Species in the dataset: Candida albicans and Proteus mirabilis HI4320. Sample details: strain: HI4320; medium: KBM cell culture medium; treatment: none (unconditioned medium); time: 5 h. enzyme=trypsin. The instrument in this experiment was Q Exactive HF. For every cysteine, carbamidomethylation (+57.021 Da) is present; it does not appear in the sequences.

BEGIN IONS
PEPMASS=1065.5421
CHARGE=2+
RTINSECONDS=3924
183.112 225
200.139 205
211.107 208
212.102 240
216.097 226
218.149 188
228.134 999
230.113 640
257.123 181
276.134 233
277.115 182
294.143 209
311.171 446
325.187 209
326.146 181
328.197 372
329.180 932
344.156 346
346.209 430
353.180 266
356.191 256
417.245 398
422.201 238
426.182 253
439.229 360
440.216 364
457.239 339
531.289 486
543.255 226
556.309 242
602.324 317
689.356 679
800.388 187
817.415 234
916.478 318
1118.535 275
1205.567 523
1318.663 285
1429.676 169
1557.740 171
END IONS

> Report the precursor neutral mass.
The neutral mass is 2129.070 Da, from (m/z − 1.00728) × 2.

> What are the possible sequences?
LNTQVQQLSSDVQSANAQAK
Estimated probability: 0.99

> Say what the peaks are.
200.14 [a(2)], 211.11 [b(2)-NH3], 212.10 [int(TQ-H2O)], 216.10 [int(NT)], 218.15 [y(2)], 228.13 [b(2)], 230.11 [int(TQ)], 257.12 [int(QQ)], 311.17 [b(3)-H2O], 326.15 [int(NTQ-H2O)], 328.20 [y(3)-H2O], 329.18 [b(3)], 344.16 [int(NTQ)], 346.21 [y(3)], 356.19 [int(QVQ)], 417.25 [y(4)], 439.23 [b(4)-H2O], 440.22 [b(4)-NH3], 457.24 [b(4)], 531.29 [y(5)], 556.31 [b(5)], 602.32 [y(6)], 689.36 [y(7)], 800.39 [y(8)-NH3], 817.42 [y(8)], 916.48 [y(9)], 1118.54 [y(11)], 1205.57 [y(12)], 1318.66 [y(13)], 1429.68 [y(14)-NH3], 1557.74 [y(15)-NH3]

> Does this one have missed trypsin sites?
None.

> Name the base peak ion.
At m/z 228.134 the ion is b(2), which denotes the first 2 residues (LN), charge 1+.

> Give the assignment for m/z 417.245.
Ion y(4) is the peak at m/z 417.245: the last 4 residues (AQAK), charge 1+.

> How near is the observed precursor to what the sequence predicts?
Referenced to the computed m/z of 1065.5429, the error is -0.8 ppm.